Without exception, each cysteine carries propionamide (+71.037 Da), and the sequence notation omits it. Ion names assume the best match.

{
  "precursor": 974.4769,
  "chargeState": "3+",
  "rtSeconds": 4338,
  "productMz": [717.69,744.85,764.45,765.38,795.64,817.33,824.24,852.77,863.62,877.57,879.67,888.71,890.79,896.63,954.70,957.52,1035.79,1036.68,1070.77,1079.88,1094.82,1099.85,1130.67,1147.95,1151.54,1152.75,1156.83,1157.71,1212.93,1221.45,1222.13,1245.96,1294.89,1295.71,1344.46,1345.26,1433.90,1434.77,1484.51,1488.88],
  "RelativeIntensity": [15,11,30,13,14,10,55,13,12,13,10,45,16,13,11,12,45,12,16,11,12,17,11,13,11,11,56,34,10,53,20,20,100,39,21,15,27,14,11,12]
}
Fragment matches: 717.69 = y13(2+); 744.85 = b12(2+); 764.45 = y6; 765.38 = y6 13C; 795.64 = y14(2+); 824.24 = y15(2+); 863.62 = b15-H2O(2+) or y22(3+); 877.57 = y7; 879.67 = y16-H2O(2+); 888.71 = y16(2+); 1035.79 = y18(2+); 1070.77 = b19-H2O(2+); 1079.88 = b19(2+); 1099.85 = y19(2+); 1156.83 = y20(2+); 1221.45 = y21(2+); 1294.89 = y22(2+); 1344.46 = y23(2+); 1433.90 = y13; 1434.77 = y13 13C; 1488.88 = b12
Likeliest peptide: SFVFENQMYEGRPTGTVTIFLDDVR (very high)
Modified residues: none; Calculated monoisotopic mass: 2920.4065 Da; Precursor error: +0.8 ppm; Backbone bonds with an ion: 12 of 24; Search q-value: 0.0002; Observed mass: 2920.409 Da; Order taken from the database: S1-F2, M8-Y9, P13-T18, F20-R25

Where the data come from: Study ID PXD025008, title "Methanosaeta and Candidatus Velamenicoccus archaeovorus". Experimental condition: run type: fraction series; organism: Methanosaeta and Candidatus Velamenicoccus archaeovorus (enrichment culture); material: cells; medium: methanogenic medium with limonene as carbon source; extract: 10 000 S pellet (10kS cells); fraction: gel slice 04. Enzyme used for proteolysis: trypsin. Data were collected with CID fragmentation on LTQ Orbitrap Velos. Fragment m/z values are accurate only to about 0.5.